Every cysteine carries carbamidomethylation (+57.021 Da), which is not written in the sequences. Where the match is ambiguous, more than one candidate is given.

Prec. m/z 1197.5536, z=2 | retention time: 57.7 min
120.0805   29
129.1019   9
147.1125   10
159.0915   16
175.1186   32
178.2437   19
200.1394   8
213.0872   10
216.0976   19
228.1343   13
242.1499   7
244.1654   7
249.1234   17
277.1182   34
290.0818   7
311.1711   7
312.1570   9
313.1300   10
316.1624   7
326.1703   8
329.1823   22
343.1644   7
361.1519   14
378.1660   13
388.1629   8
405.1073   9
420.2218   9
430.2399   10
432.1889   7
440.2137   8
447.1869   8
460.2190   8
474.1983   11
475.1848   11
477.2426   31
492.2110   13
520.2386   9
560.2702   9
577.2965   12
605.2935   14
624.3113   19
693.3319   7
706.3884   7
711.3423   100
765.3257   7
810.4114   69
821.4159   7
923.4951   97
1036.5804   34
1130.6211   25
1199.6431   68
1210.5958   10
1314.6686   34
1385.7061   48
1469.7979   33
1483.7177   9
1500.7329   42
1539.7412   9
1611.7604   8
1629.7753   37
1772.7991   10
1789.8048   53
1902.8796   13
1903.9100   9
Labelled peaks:
175.1186	y1
420.2218	y4
477.2426	y5
624.3113	y6
711.3423	y7
810.4114	y8
923.4951	y9
1036.5804	y10
1199.6431	y11
1314.6686	y12
1385.7061	y13
1500.7329	y14
1629.7753	y15
1789.8048	y16
1902.8796	y17
277.1182	b2
378.1660	b3
492.2110	b4
605.2935	b5
765.3257	b6
316.1624	y3-17
460.2190	y5-17
693.3319	y7-18
1483.7177	y14-17
1611.7604	y15-18
474.1983	b4-18
475.1848	b4-17
249.1234	a2
577.2965	a5
200.1394	int(NL-28)
216.0976	int(TN)
228.1343	int(NL)
290.0818	int(CE)
311.1711	int(TNL-18)
329.1823	int(TNL)
388.1629	int(NLC)
405.1073	int(CED)
120.0805	Imm-F
Potential peptides: {"FETNLCEDADYIIVSFGSASR": "99%"}
PTMs: only the fixed ones
Precursor mass error: +3.4 ppm
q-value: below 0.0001
Neutral mass: 2393.093 Da

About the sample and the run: Sample source (organism): Prevotella intermedia ATCC 25611 = DSM 20706. Enzyme used for proteolysis: trypsin. The peptides were measured on Orbitrap Fusion Lumos.